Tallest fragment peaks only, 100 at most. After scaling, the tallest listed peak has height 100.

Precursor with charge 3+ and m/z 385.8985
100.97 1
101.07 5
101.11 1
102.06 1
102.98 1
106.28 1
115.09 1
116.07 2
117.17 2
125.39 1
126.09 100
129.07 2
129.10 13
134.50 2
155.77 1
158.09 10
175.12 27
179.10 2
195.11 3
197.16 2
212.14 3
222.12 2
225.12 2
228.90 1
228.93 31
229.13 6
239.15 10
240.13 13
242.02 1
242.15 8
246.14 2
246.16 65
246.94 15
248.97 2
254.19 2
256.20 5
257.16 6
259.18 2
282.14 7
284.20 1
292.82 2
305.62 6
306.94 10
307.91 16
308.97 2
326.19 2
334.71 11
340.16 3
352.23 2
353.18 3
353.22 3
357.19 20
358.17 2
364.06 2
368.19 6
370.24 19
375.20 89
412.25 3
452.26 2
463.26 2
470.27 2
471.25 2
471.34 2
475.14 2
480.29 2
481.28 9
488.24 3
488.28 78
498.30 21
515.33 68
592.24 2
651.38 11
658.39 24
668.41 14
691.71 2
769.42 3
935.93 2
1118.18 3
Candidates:
- KQIQK[Acetyl]LEAR	0.50
- KQLQK[Acetyl]LEAR	0.50
The I/L forms fit the peaks equally well.
Precursor neutral mass: 1154.674 Da
Ion assignments (top candidate):
mz,ion
101.07,imm Q
101.11,a1
102.06,imm E
126.09,imm K(ac)-NH3
158.09,y1-NH3
175.12,y1
179.10,y3-H2O²⁺
229.13,y2-NH3
239.15,b2-H2O
240.13,b2-NH3
242.15,int(QI)
246.16,y2
256.20,int(K[Acetyl]L-CO)
257.16,b2
284.20,int(K[Acetyl]L)
326.19,b5-NH3²⁺
334.71,b5²⁺
352.23,b3-H2O
353.22,b3-NH3
357.19,y3-H2O
358.17,y3-NH3
370.24,b3
375.20,y3
412.25,int(IQK[Acetyl])
470.27,y4-H2O
471.25,y4-NH3
480.29,b4-H2O
481.28,b4-NH3
488.28,y4
498.30,b4
651.38,b5-NH3
658.39,y5
668.41,b5
769.42,y6-NH3

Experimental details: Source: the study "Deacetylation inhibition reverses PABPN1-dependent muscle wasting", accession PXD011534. Sample: Mus musculus. Experimental condition: genotype: PABPN1 knockdown (shRNA); extract: acetyl-lysine peptide enrichment. Proteins were digested with trypsin. MS used: Q Exactive.